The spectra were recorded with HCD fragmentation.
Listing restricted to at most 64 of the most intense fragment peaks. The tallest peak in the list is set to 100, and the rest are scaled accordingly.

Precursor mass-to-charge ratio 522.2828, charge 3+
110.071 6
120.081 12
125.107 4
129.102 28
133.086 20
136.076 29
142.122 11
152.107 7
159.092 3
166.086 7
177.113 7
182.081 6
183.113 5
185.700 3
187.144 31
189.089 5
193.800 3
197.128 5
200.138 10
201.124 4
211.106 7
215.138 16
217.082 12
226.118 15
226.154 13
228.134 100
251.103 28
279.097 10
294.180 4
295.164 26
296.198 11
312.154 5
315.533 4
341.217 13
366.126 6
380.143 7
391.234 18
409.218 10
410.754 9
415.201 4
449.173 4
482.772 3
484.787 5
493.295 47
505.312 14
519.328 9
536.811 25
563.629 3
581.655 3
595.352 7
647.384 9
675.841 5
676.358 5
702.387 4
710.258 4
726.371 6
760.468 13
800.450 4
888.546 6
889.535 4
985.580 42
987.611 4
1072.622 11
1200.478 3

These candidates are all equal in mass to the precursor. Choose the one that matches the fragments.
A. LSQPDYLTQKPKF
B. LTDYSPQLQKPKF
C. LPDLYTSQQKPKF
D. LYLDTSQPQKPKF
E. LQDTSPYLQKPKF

B: LTDYSPQLQKPKF.

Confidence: 99%
What each peak is: {"493.295": "y(8)^2", "985.580": "y(8)", "187.144": "a(2)", "136.076": "imm. Y", "536.811": "y(9)^2", "391.234": "y(3)", "215.138": "b(2)", "760.468": "y(6)", "120.081": "imm. F", "1072.622": "y(9)", "647.384": "y(5)", "519.328": "y(4)", "166.086": "y(1)", "595.352": "internal PQLQK", "380.143": "internal TDY", "726.371": "y(12)^2", "197.128": "b(2)-H2O", "312.154": "b(3)-H2O", "484.787": "y(8)-NH3^2", "294.180": "y(2)"}